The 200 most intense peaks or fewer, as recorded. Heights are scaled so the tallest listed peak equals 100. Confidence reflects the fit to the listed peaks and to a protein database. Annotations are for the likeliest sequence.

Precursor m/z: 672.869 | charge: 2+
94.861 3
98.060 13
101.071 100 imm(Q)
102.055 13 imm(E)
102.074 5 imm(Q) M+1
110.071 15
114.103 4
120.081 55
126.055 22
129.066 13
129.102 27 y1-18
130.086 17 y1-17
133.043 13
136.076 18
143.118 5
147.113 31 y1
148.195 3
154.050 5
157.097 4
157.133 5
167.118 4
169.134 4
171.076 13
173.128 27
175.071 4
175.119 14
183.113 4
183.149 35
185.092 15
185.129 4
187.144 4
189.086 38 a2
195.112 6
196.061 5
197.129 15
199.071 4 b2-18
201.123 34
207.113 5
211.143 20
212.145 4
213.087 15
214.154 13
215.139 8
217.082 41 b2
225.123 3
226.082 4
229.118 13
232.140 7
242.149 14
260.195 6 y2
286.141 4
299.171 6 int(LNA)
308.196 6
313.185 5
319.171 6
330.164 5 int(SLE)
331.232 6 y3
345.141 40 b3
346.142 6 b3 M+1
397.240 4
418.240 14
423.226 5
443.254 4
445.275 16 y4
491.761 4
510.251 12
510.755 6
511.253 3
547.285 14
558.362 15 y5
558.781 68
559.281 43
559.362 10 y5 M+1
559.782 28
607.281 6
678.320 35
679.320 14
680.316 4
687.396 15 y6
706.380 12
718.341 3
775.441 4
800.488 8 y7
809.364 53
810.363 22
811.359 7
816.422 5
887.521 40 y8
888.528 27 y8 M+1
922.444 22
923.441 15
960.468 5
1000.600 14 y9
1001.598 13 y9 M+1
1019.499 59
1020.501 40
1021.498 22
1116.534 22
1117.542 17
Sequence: SEQLSLELNALK, firm, 99%
Intensity explained: 32% | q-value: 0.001 | From protein: DNA polymerase I (polA, A0A4Y4X0Q8) | Location: 474-485 | Taxon: Helicobacter pylori | Order not fixed by the main ion series: S1-E2

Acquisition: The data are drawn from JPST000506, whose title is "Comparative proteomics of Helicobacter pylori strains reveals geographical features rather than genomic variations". Experimental condition: organism: Helicobacter pylori. The digesting enzyme was trypsin.